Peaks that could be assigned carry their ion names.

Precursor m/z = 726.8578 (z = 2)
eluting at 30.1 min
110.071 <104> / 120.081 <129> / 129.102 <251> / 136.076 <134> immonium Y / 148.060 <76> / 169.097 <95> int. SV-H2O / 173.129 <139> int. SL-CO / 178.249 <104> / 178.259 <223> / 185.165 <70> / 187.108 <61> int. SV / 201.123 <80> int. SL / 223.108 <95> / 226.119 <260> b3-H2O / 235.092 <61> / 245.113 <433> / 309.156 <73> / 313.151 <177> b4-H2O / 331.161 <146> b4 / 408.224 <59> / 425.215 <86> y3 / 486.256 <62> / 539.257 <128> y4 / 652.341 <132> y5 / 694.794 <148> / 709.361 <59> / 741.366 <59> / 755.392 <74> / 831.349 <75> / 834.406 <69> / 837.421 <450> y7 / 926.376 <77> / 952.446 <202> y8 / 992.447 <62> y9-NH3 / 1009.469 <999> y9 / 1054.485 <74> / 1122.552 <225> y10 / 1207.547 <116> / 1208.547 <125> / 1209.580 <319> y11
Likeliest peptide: GSVSLGDGQLNRYS - 0.99
Modifications: none
Chemical formula: C60H97N19O23
Precursor error: +0.4 ppm
Intensity explained: 59%
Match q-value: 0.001
Precursor neutral mass: 1451.701 Da
Order not fixed by the main ion series: G1-V3, G8-Q9, R12-S14

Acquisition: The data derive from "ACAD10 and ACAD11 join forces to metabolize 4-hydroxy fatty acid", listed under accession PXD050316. Material from Homo sapiens was analysed. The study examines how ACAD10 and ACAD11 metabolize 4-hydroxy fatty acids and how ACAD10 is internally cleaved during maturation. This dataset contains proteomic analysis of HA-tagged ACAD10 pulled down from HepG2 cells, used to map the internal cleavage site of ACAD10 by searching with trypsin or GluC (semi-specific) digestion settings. Experimental condition: material: cell lysate affinity pull-down; extract: anti-HA pull-down. The proteins underwent Glu-C digestion. Instrument and fragmentation method: Orbitrap Fusion Lumos, HCD.